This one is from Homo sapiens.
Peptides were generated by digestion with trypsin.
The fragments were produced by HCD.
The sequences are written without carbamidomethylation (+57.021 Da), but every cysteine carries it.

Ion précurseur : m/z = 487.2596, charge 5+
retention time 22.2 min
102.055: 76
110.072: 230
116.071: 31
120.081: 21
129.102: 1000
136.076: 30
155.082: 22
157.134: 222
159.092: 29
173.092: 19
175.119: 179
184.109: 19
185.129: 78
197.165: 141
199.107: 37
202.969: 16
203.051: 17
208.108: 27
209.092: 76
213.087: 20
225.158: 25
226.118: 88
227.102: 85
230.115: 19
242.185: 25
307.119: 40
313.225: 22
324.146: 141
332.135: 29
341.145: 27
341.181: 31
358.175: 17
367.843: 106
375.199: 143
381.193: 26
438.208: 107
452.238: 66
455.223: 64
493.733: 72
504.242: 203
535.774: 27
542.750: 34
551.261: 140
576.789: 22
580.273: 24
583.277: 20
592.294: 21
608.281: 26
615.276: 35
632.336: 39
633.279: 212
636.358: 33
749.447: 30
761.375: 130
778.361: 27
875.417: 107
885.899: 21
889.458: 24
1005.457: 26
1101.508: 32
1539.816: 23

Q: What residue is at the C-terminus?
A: R (arginine).

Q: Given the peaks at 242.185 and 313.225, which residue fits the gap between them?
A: The observed gap, 71.040, agrees with the residue mass of alanine (A), 71.037.

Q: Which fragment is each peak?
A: 175.119 -> y1; 375.199 -> y3; 504.242 -> y4; 633.279 -> y5; 761.375 -> y6; 381.193 -> y6++; 875.417 -> y7; 438.208 -> y7++; 1101.508 -> y9; 551.261 -> y9++; 367.843 -> y9+++; 608.281 -> y10++; 778.361 -> y13++; 242.185 -> b2; 313.225 -> b3; 358.175 -> y3-NH3; 615.276 -> y5-H2O; 493.733 -> y8-H2O++; 542.750 -> y9-NH3++; 225.158 -> b2-NH3; 1539.816 -> b13-H2O; 157.134 -> internal-LA-CO; 185.129 -> internal-LA; 199.107 -> internal-PE-CO; 209.092 -> internal-PE-H2O; 213.087 -> internal-PD; 227.102 -> internal-PE; 324.146 -> internal-WH; 341.145 -> internal-NPE; 341.181 -> internal-PDK; 452.238 -> internal-KWH; 455.223 -> internal-PDKN; 102.055 -> imm. E; 110.072 -> imm. H; 159.092 -> imm. W

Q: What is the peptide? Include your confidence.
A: KLALKWHPDKNPENKEEAER
Estimated probability: 0.99

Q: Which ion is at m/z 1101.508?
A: The ion y9 gives the peak at m/z 1101.508; it corresponds to the last 9 residues (PENKEEAER), charge 1+.

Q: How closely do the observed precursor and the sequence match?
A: The calculated value is m/z 487.2594, and the resulting error is +0.3 ppm.

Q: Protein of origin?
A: DnaJ homolog subfamily B member 6 (DNAJB6, O75190), residues 25 to 44 (shared; other genes: 1).